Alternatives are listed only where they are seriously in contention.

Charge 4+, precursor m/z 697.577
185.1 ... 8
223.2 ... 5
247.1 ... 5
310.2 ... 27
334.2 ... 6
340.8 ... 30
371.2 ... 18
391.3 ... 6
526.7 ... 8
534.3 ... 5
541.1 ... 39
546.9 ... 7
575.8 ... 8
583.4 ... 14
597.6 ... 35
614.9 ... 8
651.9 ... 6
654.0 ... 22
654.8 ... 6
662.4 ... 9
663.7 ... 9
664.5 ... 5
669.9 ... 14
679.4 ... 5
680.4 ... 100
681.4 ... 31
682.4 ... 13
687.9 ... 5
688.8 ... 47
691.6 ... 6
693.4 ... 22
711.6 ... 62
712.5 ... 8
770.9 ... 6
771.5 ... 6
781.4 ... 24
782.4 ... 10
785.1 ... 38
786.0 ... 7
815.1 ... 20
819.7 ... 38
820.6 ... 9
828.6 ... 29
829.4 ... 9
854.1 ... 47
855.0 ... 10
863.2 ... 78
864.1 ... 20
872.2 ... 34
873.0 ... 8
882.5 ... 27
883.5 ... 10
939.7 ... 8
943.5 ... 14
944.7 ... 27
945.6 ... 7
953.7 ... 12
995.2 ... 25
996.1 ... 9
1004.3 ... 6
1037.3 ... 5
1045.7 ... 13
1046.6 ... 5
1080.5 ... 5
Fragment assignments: {"y6": 680.4, "b17-H2O 2+": 863.2, "b14 2+": 711.6, "b11 2+": 541.1, "b15 2+": 785.1, "b12 2+": 597.6, "b17 2+": 872.2, "y6 13C": 681.4, "y6 2+": 340.8, "b16 2+": 828.6, "y8": 882.5, "b18-H2O 2+": 944.7, "y2": 310.2, "b19-H2O 2+": 995.2, "y7": 781.4, "b13 2+": 654.0, "prec-H2O 4+": 693.4, "b19 3+": 669.9, "y5": 583.4, "b10": 943.5, "b20-H2O 2+ or y9": 1045.7, "b18 2+": 953.7, "y8 13C": 883.5, "y7 13C": 782.4, "y6-H2O": 662.4, "y7 2+": 391.3, "b19 2+": 1004.3, "b11": 1080.5}
Proposed peptide: GADRASGDNVHIIDFSSYTTPGTDYK
How sure: almost certain, 99%
Competing matches: n/a
Molecular formula: C120H179N33O44
Share of listed intensity explained: 65%
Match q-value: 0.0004
Protein: Glucanase (Ccel_0732, B8I7V4)
Taxon: Ruminiclostridium cellulolyticum
Residues whose order the peaks leave open: G1-V10, G22-D24, Y25-K26

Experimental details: Sample conditions: organism: Ruminiclostridium cellulolyticum + Desulfovibrio vulgaris + Methanospirillum hungatei + Methanosaeta concilii; strain: H10 + Hildenborough + JF-1 + GP6; material: cells (quad-culture cell pellet); medium: modified VM medium with 10 g/L cellulose. Proteins were cut into peptides with trypsin. MS/MS on LTQ Orbitrap Elite, fragmentation by HCD. Fragment masses are of low resolution, good to about 0.5 m/z.